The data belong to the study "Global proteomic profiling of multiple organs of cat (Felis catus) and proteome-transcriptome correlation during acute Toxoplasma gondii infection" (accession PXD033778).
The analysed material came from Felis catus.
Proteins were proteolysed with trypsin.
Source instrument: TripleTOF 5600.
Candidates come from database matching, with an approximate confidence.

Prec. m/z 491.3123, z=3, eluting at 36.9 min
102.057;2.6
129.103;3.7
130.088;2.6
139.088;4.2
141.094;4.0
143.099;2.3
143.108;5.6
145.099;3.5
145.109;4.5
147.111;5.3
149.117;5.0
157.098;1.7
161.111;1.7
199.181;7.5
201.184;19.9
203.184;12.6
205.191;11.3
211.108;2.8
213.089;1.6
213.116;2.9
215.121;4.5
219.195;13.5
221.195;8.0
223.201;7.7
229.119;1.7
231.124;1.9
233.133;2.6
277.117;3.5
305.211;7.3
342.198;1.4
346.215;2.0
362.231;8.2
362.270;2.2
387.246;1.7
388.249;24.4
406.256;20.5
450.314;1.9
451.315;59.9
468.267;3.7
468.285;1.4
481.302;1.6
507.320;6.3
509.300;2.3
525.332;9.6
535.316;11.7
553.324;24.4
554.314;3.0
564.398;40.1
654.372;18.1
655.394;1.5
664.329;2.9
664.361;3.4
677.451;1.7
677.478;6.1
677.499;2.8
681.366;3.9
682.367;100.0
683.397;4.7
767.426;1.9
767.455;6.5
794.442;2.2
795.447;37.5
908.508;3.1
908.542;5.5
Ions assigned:
277.117 → FE internal
305.211 → cleaved tag
406.256 → b1
451.315 → y1
525.332 → a2
535.316 → b2-H2O
553.324 → b2
564.398 → y2
654.372 → a3
664.361 → b3-H2O
677.478 → y3
682.367 → b3
767.455 → a4
795.447 → b4
908.542 → b5
Proposed peptides: {"[+304.2054]-TFEIIIK[+304.2054]": "fairly confident, 90%", "[+304.2054]-TFEILIK[+304.2054]": "doubtful, 5%"}
Modifications: an iTRAQ 8-plex tag on the N-terminus and an iTRAQ 8-plex tag on K7 | Elemental formula: C56[13C]14H118N14[15N]2O17 | Calculated monoisotopic mass: 1470.9271 Da | Bonds covered: 6 of 6 | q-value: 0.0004 | Order not shown by the fragments: none